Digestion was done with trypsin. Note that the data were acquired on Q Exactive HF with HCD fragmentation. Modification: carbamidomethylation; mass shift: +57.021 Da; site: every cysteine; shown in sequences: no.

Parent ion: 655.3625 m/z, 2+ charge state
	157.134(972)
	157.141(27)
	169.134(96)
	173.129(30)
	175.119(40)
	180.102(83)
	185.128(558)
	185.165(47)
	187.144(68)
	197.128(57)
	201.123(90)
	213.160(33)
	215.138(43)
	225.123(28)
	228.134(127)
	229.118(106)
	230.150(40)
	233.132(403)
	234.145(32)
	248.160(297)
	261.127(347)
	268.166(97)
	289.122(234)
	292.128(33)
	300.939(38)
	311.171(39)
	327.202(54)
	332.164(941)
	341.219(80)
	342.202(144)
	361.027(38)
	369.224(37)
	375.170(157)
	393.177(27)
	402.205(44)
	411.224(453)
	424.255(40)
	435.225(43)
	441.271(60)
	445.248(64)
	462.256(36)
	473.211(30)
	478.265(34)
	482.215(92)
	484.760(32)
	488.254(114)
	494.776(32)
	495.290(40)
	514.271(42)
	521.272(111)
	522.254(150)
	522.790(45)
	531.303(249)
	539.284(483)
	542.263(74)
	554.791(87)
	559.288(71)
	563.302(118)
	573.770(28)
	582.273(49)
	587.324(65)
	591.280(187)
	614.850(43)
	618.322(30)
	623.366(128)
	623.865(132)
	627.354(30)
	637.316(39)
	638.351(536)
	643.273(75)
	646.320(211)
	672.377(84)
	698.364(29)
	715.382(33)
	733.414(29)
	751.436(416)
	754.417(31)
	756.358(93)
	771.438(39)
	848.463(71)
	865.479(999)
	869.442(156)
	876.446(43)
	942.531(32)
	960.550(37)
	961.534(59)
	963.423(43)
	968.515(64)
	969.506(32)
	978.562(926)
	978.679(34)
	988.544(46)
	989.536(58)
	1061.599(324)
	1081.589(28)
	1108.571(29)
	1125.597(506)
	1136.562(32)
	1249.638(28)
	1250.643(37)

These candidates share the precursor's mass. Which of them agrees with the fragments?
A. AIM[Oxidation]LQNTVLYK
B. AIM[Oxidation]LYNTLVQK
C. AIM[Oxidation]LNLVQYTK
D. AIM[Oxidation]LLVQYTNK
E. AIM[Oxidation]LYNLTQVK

AIM[Oxidation]LNLVQYTK, listed as C.

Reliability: 0.99
Ions assigned: 865.479 y7, 157.134 a2, 332.164 b3, 978.562 y8, 185.128 b2, 638.351 y5, 1125.597 y9, 539.284 y4, 411.224 y3, 751.436 y6, 233.132 internal IM[Oxidation]-CO, 261.127 internal IM[Oxidation], 1061.599 y9-CH4SO, 248.160 y2, 531.303 y9-CH4SO(2+), 375.170 internal M[Oxidation]LN, 522.254 y4-NH3, 623.865 prec-CH4SO(2+) isotope, 623.366 prec-CH4SO(2+), 228.134 internal LN, 563.302 y9(2+), 488.254 internal IM[Oxidation]LN, 521.272 y4-H2O, 268.166 b3-CH4SO, 554.791 y9-NH3(2+), 672.377 b6, 341.219 internal LNL, 542.263 b5-NH3, 559.288 b5, 445.248 b4, 961.534 y8-NH3, 327.202 internal NLV, 185.165 internal LV-CO, 230.150 y2-H2O, 495.290 b5-CH4SO, 771.438 b7, 960.550 y8-H2O, 213.160 internal LV, 292.128 internal QY, 754.417 b7-NH3, 1108.571 y9-NH3, 393.177 internal QYT
Likely also present: DILVLICGHGGR (2+, m/z 655.36): 175.119 y1, 229.118 b2, 342.202 b3, 441.271 b4, 643.273 y6, 756.358 y7, 869.442 y8, 968.515 y9, 1081.589 y10